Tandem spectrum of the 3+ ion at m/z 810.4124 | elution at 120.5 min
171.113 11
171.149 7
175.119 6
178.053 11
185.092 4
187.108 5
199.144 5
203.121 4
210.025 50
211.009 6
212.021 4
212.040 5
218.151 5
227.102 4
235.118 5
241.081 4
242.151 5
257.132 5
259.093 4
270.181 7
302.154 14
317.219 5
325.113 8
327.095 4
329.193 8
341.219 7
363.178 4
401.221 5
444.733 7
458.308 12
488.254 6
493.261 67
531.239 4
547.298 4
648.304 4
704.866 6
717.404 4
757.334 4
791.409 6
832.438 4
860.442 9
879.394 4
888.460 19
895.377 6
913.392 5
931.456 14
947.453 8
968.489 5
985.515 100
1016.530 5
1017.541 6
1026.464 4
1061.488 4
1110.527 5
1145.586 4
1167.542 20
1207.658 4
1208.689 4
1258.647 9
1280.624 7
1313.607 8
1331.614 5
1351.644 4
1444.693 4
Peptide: AVMVSGKEEPESSLPPSMDGLLR (probable)
Formula: C103H173N27O36S2
Calculated mass: 2428.1978 Da
Bonds covered: 11 of 22
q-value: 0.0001
Precursor neutral mass: 2428.215 Da
Order not shown by the fragments: A1-V2, G6-E9, P10-S13, S17-D19, G20-L22
Assignments:
175.119 → y1
458.308 → y4
791.409 → y7
888.460 → y8
444.733 → y8^2
985.515 → y9
493.261 → y9^2
171.113 → b2
302.154 → b3
401.221 → b4
488.254 → b5
931.456 → b9
1331.614 → b13
1444.693 → b14
968.489 → y9-NH3
1313.607 → b13-H2O
185.092 → internal PS
187.108 → internal VS
227.102 → internal EP
241.081 → internal EE-H2O
259.093 → internal EE

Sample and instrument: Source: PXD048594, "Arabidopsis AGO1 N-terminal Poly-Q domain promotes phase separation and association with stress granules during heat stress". Taxonomy: Arabidopsis thaliana. Sample conditions: material: seedlings, GFP immunoprecipitate. The protease used was trypsin. Instrument = Q Exactive Plus.